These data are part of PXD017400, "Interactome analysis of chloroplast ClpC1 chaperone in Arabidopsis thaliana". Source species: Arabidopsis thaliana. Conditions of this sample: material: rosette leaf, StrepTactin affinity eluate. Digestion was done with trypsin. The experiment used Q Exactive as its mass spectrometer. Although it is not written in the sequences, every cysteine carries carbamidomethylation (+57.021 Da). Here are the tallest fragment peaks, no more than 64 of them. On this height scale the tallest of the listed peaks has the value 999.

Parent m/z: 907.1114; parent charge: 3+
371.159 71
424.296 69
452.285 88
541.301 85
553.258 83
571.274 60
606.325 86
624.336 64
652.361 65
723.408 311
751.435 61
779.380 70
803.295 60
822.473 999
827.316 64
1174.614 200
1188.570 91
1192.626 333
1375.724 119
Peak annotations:
452.29: b5
624.34: b7
723.41: b8
822.47: b9
1192.63: b13
606.33: b7-H2O
1174.61: b13-H2O
424.30: a5
371.16: int. PDGT
571.27: int. PDGTIS
Interpretation: APIAVGDVVPDGTISFFDENDQLQTA
Assignment confidence: tentative
Neutral mass: 2718.312 Da